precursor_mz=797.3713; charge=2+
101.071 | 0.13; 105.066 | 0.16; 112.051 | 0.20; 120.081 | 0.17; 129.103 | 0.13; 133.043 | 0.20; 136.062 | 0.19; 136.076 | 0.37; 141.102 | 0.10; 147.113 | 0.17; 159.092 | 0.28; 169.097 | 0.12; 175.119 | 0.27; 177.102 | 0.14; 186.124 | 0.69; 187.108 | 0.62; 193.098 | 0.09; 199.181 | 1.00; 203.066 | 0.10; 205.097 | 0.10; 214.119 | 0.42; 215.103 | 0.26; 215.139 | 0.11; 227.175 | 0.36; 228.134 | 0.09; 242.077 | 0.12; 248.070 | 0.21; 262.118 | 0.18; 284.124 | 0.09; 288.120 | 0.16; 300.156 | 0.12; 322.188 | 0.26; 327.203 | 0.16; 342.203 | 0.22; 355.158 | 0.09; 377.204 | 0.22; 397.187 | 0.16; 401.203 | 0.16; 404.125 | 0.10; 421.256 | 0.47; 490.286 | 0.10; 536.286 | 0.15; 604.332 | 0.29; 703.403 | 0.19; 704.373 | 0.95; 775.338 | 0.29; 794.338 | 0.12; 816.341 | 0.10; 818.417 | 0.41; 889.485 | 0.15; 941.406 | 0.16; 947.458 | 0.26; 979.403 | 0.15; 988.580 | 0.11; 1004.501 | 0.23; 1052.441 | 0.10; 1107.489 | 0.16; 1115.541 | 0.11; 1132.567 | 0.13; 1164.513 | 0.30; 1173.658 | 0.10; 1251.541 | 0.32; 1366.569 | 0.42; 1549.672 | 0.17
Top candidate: DVSC(cam)QDWVNLTEK
Certainty: 0.90
Formula: C67H104N18O25S
Precursor error: +8.8 ppm
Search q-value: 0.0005
From protein: Trehalose-phosphatase (TPS2, P31688)
Position in protein: 647-659
Organism: Saccharomyces cerevisiae
Measured neutral mass: 1592.728 Da
Order taken from the database: D1-V2, S3-C4, T11-E12
Annotation: Q immonium (101.07), y1-H2O (129.10), C(cam) immonium (133.04), y1 (147.11), W immonium (159.09), a2 (187.11), b2 (215.10), b3-H2O (284.12), y3 (377.20), y4 (490.29), y5 (604.33), y6 (703.40), y7 (889.49), y8 (1004.50), y9-NH3 (1115.54), y9 (1132.57)
Apparently also in the isolation window: LLDSGC(cam)ENPADVFR (2+, m/z 796.88): y1 (175.12), b2 (227.18), y2 (322.19), b3 (342.20), y3 (421.26), y4 (536.29), y6 (704.37), y7 (818.42), y8 (947.46), y9 (1107.49), y10 (1164.51), y11 (1251.54), y12 (1366.57)

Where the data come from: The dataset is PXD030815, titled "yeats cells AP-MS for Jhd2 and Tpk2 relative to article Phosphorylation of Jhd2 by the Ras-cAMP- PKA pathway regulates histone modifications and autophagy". Organism(s): Saccharomyces cerevisiae. The sample: material: affinity-purified protein complexes from cell lysate; medium: YPD rich medium; time: grown to OD600 1.0; extract: anti-FLAG or IgG bead affinity purification, on-bead trypsin digest. The peptides result from digestion with trypsin. These are HCD spectra acquired on Q Exactive HF.